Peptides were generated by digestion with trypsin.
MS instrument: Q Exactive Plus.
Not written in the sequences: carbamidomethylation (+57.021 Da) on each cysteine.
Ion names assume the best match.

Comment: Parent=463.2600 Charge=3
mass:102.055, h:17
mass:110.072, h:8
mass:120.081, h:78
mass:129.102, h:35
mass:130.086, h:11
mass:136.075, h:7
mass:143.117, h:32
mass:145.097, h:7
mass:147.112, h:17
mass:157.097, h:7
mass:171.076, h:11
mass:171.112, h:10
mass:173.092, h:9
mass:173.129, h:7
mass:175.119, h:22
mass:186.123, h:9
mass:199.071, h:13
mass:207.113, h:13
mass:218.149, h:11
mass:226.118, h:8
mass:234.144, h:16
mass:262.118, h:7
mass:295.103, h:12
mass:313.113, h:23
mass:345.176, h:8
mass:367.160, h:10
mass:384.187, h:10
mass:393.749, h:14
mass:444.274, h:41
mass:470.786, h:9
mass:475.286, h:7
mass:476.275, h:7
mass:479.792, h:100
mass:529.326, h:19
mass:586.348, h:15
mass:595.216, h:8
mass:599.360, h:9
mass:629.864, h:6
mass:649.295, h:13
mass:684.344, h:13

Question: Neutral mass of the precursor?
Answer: A neutral mass of 1386.758 Da follows from (m/z − 1.00728) × 3.

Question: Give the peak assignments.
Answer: 175.119 is y1+ +R, 393.749 is y7++, 444.274 is y8++ +T, 479.792 is y9++ +A, 529.326 is y10++ +V, 586.348 is y11++ +N, 629.864 is y12++ +S, 599.360 is y5-NH3+, 470.786 is y9-H2O++, 199.071 is b2-H2O+, 313.113 is b3-H2O+, 102.055 is a1+, 143.117 is VA-CO internal, 145.097 is AT-CO internal, 171.112 is VA internal, 173.092 is AT internal

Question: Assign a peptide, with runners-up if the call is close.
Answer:
1. ESNVATAVTALRR (0.99)

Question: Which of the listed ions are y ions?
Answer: y1, y7, y8, y9, y10, y11 and y12.